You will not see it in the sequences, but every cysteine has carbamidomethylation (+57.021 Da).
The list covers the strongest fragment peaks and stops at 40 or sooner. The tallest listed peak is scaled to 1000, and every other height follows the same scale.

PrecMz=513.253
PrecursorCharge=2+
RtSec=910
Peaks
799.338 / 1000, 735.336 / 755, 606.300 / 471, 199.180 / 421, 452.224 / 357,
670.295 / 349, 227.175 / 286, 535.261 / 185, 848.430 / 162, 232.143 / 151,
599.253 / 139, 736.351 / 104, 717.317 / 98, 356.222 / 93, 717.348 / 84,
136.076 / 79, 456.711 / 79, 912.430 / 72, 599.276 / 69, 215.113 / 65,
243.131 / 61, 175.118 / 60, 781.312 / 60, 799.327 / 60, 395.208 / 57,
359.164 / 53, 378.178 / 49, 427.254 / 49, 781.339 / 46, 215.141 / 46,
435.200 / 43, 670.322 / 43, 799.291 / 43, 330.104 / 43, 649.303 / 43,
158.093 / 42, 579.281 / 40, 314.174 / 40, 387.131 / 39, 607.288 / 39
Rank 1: LLEAM[Oxidation]GYGR
Est. probability: 0.90
Other possibilities: -
Modifications: oxidation on M5 | Share of listed intensity explained: 88% | Bonds covered: 8 of 8 | Measured neutral mass: 1024.491 Da | Order taken from the database: none
Fragment annotation:
ion	m/z
y(7)	799.338
y(7)-CH4SO	735.336
y(6)-CH4SO	606.300
a(2)	199.180
y(4)	452.224
y(6)	670.295
b(2)	227.175
y(5)-CH4SO	535.261
y(8)-CH4SO	848.430
y(2)	232.143
y(5)	599.253
y(7)-CH4SO isotope	736.351
b(3)	356.222
imm(Y)	136.076
y(8) 2+	456.711
y(8)	912.430
y(2)-NH3	215.113
internal-LE	243.131
y(1)	175.118
y(3)	395.208
y(3)-NH3	378.178
b(4)	427.254
y(7)-H2O	781.339
internal-LE-CO	215.141
y(4)-NH3	435.200
y(1)-NH3	158.093
internal-LEA	314.174

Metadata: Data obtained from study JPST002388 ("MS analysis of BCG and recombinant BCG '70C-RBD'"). Sample conditions: organism: Mycobacterium bovis BCG; medium: Sauton medium; extract: SDS-PAGE gel band, in-gel trypsin digest. Enzyme: trypsin. Data acquired on TripleTOF 5600.